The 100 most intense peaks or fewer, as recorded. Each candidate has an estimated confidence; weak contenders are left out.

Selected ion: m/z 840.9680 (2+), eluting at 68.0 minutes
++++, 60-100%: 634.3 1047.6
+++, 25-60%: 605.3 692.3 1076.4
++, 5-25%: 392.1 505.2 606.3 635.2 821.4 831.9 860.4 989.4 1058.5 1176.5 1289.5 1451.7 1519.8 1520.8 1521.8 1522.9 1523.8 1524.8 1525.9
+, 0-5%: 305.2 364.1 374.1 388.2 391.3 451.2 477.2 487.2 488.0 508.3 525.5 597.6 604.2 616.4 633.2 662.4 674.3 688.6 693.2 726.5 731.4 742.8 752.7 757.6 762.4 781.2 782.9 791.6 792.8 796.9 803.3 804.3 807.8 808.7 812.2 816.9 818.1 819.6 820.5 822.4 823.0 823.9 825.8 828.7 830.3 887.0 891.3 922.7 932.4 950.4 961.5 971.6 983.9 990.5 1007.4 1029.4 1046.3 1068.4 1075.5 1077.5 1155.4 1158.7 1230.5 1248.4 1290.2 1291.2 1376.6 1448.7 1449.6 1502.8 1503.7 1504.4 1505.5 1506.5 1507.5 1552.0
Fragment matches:
451.2,y1 +K(+304.21)
508.3,y2 +G
605.3,y3 +P
692.3,y4 +S
821.4,y5 +E
1047.6,y7 +PE
1176.5,y8 +E
1289.5,y9 +L
392.1,b1 +(+304.21)-S
505.2,b2 +L
634.3,b3 +E
860.4,b5 +PE
989.4,b6 +E
1076.4,b7 +S
1230.5,b9 +PG
803.3,y5-18
487.2,b2-18
1058.5,b7-18
477.2,a2
831.9,precursor-18(2+)
635.2,b3+i
693.2,y4+i
822.4,y5+i
990.5,b6+i
1077.5,b7+i
Suggested sequence: (+304.21)-SLEPEESPGK(+304.21) - high
PTMs: a TMTpro tag on the N-terminus and a TMTpro tag on K10
Molecular formula: C61[13C]14H123N13[15N]4O25
Precursor mass error: -0.8 ppm
Share of listed intensity explained: 68%
Backbone bonds with an ion: 8 of 9
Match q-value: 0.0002
Protein: PHD finger protein 20 (PHF20, Q9BVI0)
Organism: Homo sapiens
Order taken from the database: P4-E5

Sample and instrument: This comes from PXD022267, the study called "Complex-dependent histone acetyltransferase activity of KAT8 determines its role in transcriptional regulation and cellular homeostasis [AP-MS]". Material from Homo sapiens was analysed. Anti-FLAG M2 immunoprecipitation from THP-1 lysates, on-bead LysC/trypsin digestion, TMTpro 16-plex labelling, high-pH reversed-phase fractionation into superfractions; nanoAcquity UPLC, 50 cm EasySpray column, Orbitrap Fusion Lumos SPS-MS3. Sample conditions: strain: THP-1; material: cells, anti-FLAG immunoprecipitate; treatment: anti-FLAG pull-down; mixed bait: parental, FLAG-KANSL2, FLAG-KANSL3, FLAG-KAT8. The enzyme used for digestion was trypsin. The spectra come from Orbitrap Fusion Lumos, and fragmentation was by CID. Low-resolution MS/MS; allow 0.5 m/z on fragment masses.